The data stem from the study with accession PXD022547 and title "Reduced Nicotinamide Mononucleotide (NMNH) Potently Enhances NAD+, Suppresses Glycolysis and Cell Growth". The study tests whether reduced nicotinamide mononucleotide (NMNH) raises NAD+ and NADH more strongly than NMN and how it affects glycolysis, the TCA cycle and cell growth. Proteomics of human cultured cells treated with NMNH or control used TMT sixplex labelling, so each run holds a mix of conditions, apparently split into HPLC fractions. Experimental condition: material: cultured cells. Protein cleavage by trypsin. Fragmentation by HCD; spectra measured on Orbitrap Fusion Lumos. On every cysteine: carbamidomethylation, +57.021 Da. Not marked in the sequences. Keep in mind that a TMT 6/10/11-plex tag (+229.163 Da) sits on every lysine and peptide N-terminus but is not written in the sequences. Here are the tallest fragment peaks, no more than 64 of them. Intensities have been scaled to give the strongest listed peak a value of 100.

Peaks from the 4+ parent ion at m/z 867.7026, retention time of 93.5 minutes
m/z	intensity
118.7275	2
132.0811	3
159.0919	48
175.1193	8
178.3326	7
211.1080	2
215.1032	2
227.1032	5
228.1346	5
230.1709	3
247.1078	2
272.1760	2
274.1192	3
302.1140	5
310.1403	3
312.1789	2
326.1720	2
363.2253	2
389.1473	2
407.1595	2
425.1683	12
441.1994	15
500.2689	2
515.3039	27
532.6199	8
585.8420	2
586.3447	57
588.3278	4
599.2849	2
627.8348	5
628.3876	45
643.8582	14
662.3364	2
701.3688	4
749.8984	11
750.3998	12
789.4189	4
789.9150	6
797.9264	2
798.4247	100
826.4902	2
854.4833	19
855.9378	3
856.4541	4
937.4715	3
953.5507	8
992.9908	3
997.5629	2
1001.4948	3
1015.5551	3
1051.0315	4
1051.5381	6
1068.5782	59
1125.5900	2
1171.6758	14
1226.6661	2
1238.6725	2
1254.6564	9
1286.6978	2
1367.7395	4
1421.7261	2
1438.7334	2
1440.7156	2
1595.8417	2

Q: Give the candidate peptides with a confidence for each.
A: GLDIPEVDWIVQYDPPDDPKEYIHR
ID confidence: near certain

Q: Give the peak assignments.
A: W immonium (159.09), y1 (175.12), internal VD (215.10), internal PE (227.10), internal VQ (228.13), intact tag (230.17), internal DW-CO (274.12), internal DW (302.11), internal DPP (310.14), y2 (312.18), internal DIP (326.17), internal QYD (407.16), internal DPPD (425.17), internal PEVD (441.20), y10^3 (500.27), b3 (515.30), y11^3 (532.62), y7^2 (586.34), y4 (588.33), b4 (628.39), y8^2 (643.86), y9^2 (701.37), y10^2 (749.90), y10^2+i (750.40), y11-H2O^2 (789.42), y11-NH3^2 (789.92), y11^2 (798.42), a6 (826.49), b6 (854.48), y12^2 (855.94), y13^2 (937.47), b7 (953.55), y14-NH3^2 (992.99), internal PKEYIH (997.56), y14^2 (1001.49), y15^2 (1051.03), y15^2+i (1051.54), b8 (1068.58), y7 (1171.68), a9 (1226.67), b9 (1254.66), y8 (1286.70), b10 (1367.74), y11 (1595.84)

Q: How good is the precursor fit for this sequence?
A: Using the theoretical m/z of 867.7026, one obtains an error of 0.0 ppm.

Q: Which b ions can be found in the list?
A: b3, b4, b6, b7, b8, b9 and b10.

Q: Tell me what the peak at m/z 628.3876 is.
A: The signal at m/z 628.3876 is annotated b4: the first 4 residues (GLDI), charge 1+.

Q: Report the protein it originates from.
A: ATP-dependent RNA helicase DDX18 (DDX18, Q9NVP1), residues 488 to 512.